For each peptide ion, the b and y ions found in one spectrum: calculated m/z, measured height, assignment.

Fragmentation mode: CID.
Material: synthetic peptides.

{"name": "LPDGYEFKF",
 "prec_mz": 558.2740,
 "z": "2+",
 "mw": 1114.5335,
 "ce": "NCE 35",
 "mz": [166.086, 211.144, 294.181, 326.171, 441.250, 475.735, 501.732, 546.256, 570.292, 675.298, 733.356, 790.377, 822.367, 905.404, 950.462, 1002.457],
 "abundance": [3, 3, 4, 4, 13, 3, 100, 3, 3, 14, 2, 8, 16, 18, 12, 12],
 "label": ["y(1)", "b(2)", "y(2)", "b(3)", "y(3)", "b(8)^2", "y(8)^2", "b(5)", "y(4)", "b(6)", "y(5)", "y(6)", "b(7)", "y(7)", "b(8)", "y(8)"]}

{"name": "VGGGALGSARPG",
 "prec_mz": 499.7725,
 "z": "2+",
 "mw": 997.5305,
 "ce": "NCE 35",
 "mz": [157.097, 173.092, 271.140, 329.193, 342.177, 364.706, 400.230, 413.730, 421.728, 450.238, 455.261, 462.257, 487.262, 512.283, 544.284, 599.315, 657.368, 670.352, 728.405, 785.426, 826.453, 842.448, 899.469],
 "abundance": [1, 11, 3, 8, 13, 1, 13, 18, 3, 4, 37, 15, 14, 3, 100, 2, 39, 4, 5, 2, 33, 4, 3],
 "label": ["b(2)", "y(2)", "b(4)", "y(3)", "b(5)", "y(8)^2", "y(4)", "b(10)^2", "y(10)^2", "y(11)^2", "b(6)", "b(11)^2", "y(5)", "b(7)", "y(6)", "b(8)", "y(7)", "b(9)", "y(8)", "y(9)", "b(10)", "y(10)", "y(11)"]}

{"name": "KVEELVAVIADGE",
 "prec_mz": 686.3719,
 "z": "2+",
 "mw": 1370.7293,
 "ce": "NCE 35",
 "mz": [205.082, 320.109, 357.213, 391.146, 434.761, 486.256, 491.303, 504.230, 526.821, 584.335, 599.340, 603.298, 612.845, 674.336, 698.408, 769.445, 773.404, 868.514, 886.488, 981.598, 1052.635, 1167.662, 1224.683],
 "abundance": [2, 6, 3, 13, 1, 7, 4, 67, 2, 2, 7, 11, 5, 14, 28, 14, 6, 100, 2, 41, 11, 5, 2],
 "label": ["y(2)", "y(3)", "b(3)", "y(4)", "b(8)^2", "b(4)", "b(9)^2", "y(5)", "b(10)^2", "b(11)^2", "b(5)", "y(6)", "b(12)^2", "y(7)", "b(6)", "b(7)", "y(8)", "b(8)", "y(9)", "b(9)", "b(10)", "b(11)", "b(12)"]}